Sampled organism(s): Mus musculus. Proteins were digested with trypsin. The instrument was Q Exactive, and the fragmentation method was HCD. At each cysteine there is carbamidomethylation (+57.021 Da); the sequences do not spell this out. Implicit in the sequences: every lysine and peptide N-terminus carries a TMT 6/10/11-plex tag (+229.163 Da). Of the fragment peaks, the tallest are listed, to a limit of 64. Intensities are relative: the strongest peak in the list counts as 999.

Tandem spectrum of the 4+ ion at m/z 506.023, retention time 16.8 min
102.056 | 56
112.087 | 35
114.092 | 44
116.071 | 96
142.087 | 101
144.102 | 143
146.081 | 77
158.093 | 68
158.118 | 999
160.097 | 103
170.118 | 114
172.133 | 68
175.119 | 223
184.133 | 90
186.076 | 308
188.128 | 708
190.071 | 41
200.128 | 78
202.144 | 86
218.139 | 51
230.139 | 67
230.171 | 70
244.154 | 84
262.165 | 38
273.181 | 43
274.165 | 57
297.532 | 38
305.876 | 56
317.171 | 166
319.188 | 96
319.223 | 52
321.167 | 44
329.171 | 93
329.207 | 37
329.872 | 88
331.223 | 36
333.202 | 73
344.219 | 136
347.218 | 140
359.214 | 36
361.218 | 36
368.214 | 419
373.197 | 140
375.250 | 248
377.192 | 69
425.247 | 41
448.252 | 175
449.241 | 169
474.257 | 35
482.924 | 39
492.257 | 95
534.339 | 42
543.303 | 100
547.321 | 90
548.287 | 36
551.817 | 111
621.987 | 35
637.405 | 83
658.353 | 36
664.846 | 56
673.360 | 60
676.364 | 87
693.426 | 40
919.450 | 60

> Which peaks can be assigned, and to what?
175.119  y1
361.218  y3
448.252  y4
547.321  y5
274.165  y5(2+)
676.364  y6
919.450  y8
359.214  b1
329.872  b4(3+)
551.817  b5(2+)
368.214  b5(3+)
673.360  b7(2+)
449.241  b7(3+)
492.257  b8(3+)
158.093  y1-17
658.353  y6-18
543.303  b5-17(2+)
664.846  b7-17(2+)
102.056  imm E
112.087  imm R-17
230.171  whole tag

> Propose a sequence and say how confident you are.
1. EKRDDQDEVSSVR [almost certain, 99%]